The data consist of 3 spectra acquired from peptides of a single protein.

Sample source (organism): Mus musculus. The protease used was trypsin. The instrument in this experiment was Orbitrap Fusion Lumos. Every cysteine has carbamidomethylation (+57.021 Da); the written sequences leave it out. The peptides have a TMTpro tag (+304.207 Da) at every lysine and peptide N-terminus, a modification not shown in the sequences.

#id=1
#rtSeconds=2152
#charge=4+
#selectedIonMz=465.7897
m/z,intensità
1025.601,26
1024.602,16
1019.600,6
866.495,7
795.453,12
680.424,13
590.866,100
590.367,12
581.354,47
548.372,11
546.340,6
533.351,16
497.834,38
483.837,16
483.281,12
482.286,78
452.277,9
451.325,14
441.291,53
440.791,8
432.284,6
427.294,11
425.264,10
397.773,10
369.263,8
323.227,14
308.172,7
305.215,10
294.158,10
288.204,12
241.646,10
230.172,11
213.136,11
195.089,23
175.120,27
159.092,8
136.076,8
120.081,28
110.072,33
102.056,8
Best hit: KGSLADVVGHLR
Estimated confidence: confident
Could also be: none found
Peak labels:
- 175.120: y1+ +R
- 288.204: y2+ +L
- 425.264: y3+ +H
- 213.136: y3++
- 482.286: y4+ +G
- 241.646: y4++
- 581.354: y5+ +V
- 680.424: y6+ +V
- 795.453: y7+ +D
- 866.495: y8+ +A
- 369.263: b1++ +K
- 397.773: b2++ +G
- 441.291: b3++ +S
- 497.834: b4++ +L
- 533.351: b5++ +A
- 590.866: b6++ +D
- 432.284: b3-H2O++
- 195.089: internal-GH
- 294.158: internal-VGH
- 308.172: internal-GHL
- 110.072: H immonium
- 305.215: whole tag

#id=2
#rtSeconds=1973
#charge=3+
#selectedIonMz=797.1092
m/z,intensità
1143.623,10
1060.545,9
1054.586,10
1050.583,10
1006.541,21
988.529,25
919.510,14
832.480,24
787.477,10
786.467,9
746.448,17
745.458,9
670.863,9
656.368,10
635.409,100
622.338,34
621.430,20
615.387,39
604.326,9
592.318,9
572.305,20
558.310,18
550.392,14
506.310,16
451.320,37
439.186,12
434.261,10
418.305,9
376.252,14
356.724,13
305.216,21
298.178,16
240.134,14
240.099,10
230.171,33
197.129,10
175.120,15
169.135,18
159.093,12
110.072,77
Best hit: ETSPISSHPVTWQPSK
Estimated confidence: confident
Could also be: none found
Peak labels:
- 451.320: y1+ +K
- 635.409: y3+ +PS
- 1050.583: y6+ +TWQ
- 434.261: b1+ +E
- 622.338: b3+ +TS
- 832.480: b5+ +PI
- 919.510: b6+ +S
- 1006.541: b7+ +S
- 572.305: b8++ +H
- 745.458: y4-H2O+
- 746.448: y4-NH3+
- 604.326: b3-H2O+
- 988.529: b7-H2O+
- 169.135: internal-PV-CO
- 197.129: internal-PV
- 298.178: internal-SPI
- 110.072: H immonium
- 159.093: W immonium
- 305.216: whole tag

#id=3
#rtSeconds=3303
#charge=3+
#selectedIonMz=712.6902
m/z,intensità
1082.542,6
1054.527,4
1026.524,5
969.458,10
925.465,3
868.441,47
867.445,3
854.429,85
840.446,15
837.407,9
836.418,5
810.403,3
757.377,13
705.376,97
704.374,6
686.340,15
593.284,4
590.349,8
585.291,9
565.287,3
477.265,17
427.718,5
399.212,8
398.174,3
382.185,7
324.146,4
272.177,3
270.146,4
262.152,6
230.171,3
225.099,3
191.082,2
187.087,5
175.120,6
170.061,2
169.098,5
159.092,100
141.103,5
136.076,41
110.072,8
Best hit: GDLDYWLDPATWHSR
Estimated confidence: confident
Could also be: none found
Peak labels:
- 175.120: y1+ +R
- 262.152: y2+ +S
- 399.212: y3+ +H
- 585.291: y4+ +W
- 686.340: y5+ +T
- 757.377: y6+ +A
- 854.429: y7+ +P
- 427.718: y7++
- 969.458: y8+ +D
- 1082.542: y9+ +L
- 477.265: b2+ +GD
- 590.349: b3+ +L
- 705.376: b4+ +D
- 868.441: b5+ +Y
- 1054.527: b6+ +W
- 382.185: y3-NH3+
- 836.418: y7-H2O+
- 837.407: y7-NH3+
- 840.446: a5+
- 1026.524: a6+
- 141.103: internal-PA-CO
- 169.098: internal-PA
- 225.099: internal-HS
- 270.146: internal-PAT
- 324.146: internal-WH
- 593.284: internal-PATWH
- 110.072: H immonium
- 136.076: Y immonium
- 159.092: W immonium

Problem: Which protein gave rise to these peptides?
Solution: Regulating synaptic membrane exocytosis protein 1 (Rims1, Q99NE5).

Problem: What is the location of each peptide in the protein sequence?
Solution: GDLDYWLDPATWHSR (396-410), ETSPISSHPVTWQPSK (411-426), KGSLADVVGHLR (475-486).

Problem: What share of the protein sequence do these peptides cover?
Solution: 43/1463 residues (3%).